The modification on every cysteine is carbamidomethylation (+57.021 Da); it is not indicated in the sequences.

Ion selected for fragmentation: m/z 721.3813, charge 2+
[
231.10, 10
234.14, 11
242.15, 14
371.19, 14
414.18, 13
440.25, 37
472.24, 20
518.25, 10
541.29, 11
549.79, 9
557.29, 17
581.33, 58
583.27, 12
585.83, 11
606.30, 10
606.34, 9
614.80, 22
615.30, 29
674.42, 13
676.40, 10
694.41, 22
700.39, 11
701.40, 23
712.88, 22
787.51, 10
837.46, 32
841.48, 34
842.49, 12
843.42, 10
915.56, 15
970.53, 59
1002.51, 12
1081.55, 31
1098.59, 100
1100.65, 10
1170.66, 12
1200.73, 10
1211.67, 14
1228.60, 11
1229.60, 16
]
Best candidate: TEIQEFISFISK, probability 99%
Calculated monoisotopic mass: 1440.7500 Da
Matched intensity: 58%
Backbone bonds with an ion: 7 of 11
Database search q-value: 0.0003
Observed mass: 1440.748 Da
Specificity: one end was not made by the enzyme
Order not shown by the fragments: T1-E2, S8-I10, S11-K12
Peaks accounted for:
m/z 231.10: b2
m/z 234.14: y2
m/z 242.15: int. IQ
m/z 371.19: int. EIQ
m/z 472.24: b4
m/z 541.29: y9-NH3²⁺
m/z 549.79: y9²⁺
m/z 581.33: y5
m/z 583.27: b5-H2O
m/z 606.34: y10²⁺
m/z 676.40: y6-H2O
m/z 694.41: y6
m/z 712.88: parent-NH3²⁺
m/z 841.48: y7
m/z 843.42: b7-H2O
m/z 970.53: y8
m/z 1081.55: y9-NH3
m/z 1098.59: y9
m/z 1211.67: y10

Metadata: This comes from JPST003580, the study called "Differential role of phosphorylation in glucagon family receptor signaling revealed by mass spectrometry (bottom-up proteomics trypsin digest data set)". The sample originates from Homo sapiens. Digestion enzyme: trypsin.